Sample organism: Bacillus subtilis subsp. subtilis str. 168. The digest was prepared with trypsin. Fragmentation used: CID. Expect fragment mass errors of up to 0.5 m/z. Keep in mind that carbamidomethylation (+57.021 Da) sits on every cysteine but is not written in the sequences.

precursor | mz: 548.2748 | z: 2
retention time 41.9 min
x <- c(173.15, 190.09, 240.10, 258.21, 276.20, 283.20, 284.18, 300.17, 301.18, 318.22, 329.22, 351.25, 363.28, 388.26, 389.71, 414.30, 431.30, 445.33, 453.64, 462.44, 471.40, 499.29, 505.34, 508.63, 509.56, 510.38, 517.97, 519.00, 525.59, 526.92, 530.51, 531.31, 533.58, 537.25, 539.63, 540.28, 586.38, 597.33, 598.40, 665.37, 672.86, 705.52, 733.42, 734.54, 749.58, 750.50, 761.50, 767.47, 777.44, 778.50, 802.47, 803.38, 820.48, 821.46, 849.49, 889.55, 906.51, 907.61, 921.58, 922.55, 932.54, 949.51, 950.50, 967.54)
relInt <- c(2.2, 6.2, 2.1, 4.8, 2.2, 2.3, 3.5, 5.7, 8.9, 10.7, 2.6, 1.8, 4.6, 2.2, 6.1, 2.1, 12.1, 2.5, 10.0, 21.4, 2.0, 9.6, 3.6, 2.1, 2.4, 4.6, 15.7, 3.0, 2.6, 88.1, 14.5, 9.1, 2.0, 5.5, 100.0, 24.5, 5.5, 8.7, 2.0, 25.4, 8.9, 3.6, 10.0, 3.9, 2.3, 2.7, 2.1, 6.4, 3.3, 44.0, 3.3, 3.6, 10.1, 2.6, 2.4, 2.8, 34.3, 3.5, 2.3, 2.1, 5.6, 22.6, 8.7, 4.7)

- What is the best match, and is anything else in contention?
  [Carbamyl]-ERGISFSEK (confidence 0.85); something else (confidence 0.15)

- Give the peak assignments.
  173.15 → b1
258.21 → y2-H2O
276.20 → y2
301.18 → a2
329.22 → b2
363.28 → y3
462.44 → y8(2+)
499.29 → b4
510.38 → y4
539.63 → prec-H2O(2+)
586.38 → b5
597.33 → y5
598.40 → y5+i
733.42 → b6
734.54 → b6+i
750.50 → y7-NH3
767.47 → y7
802.47 → b7-H2O
803.38 → b7-NH3
820.48 → b7
821.46 → b7+i
906.51 → y8-NH3
907.61 → y8-NH3+i
932.54 → b8-NH3
949.51 → b8
950.50 → b8+i

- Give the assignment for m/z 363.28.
  At m/z 363.28: y3, corresponding to the last 3 residues (SEK), charge 1+.

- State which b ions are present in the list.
  b1, b2, b4, b5, b6, b7 and b8.

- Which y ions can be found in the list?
  y2, y3, y4, y5, y7 and y8.

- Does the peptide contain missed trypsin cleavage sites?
  After R2; 1 in total.